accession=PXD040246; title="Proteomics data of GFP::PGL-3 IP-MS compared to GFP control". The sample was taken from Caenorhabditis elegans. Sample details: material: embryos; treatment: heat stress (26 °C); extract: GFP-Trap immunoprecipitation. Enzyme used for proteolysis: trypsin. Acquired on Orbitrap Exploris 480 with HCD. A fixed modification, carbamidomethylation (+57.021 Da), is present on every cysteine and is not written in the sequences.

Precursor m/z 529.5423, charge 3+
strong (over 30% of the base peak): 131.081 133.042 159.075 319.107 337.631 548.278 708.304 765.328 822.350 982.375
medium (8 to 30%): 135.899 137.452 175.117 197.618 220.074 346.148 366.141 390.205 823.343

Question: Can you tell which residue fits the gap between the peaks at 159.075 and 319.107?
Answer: The difference is 160.032, which corresponds to cysteine (C) with carbamidomethylation, residue mass 160.031.

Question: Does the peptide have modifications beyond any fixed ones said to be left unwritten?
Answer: Nope.

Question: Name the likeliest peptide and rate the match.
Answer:
  SACSAQCGGCGTQSR - 99%

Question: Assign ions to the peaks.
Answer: a2 (131.08) | immonium C(cam) (133.04) | b2 (159.08) | y1 (175.12) | b3 (319.11) | y6-NH3²⁺ (346.15) | y3 (390.21) | y5 (548.28) | y6 (708.30) | y7 (765.33) | y8 (822.35) | y9 (982.38)

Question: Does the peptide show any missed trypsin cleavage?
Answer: No missed sites.